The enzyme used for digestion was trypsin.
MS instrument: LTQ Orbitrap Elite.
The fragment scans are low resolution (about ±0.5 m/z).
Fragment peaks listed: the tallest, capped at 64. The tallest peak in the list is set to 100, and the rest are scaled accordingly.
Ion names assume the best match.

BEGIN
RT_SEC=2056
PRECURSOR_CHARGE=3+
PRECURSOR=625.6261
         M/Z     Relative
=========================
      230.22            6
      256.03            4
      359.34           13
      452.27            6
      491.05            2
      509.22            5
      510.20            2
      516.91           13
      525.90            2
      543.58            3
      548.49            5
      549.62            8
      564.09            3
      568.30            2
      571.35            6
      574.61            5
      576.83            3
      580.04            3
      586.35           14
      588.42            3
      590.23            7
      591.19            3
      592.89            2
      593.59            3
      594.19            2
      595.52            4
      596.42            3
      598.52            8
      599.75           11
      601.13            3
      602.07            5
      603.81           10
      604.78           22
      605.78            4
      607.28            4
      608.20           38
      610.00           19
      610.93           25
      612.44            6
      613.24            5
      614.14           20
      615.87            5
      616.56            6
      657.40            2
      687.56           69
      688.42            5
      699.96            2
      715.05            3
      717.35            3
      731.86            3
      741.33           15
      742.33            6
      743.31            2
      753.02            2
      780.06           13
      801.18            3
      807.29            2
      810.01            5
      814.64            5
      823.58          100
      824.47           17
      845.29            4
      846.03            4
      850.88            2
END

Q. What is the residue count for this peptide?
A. Length: 15 residues.

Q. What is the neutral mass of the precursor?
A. Taking the proton mass 1.00728 off the m/z and then multiplying by 3 gives 1873.856 Da.

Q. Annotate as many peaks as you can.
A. 588.42 y4, 717.35 y5 +E, 359.34 y5++, 516.91 y8++ +EAD, 687.56 y11++ +PED, 780.06 y12++ +K(+57.02), 823.58 y13++ +S, 230.22 b2 +TQ

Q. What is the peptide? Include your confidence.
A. TQSK(+57.02)PEDEADEWARR (strong, 90%)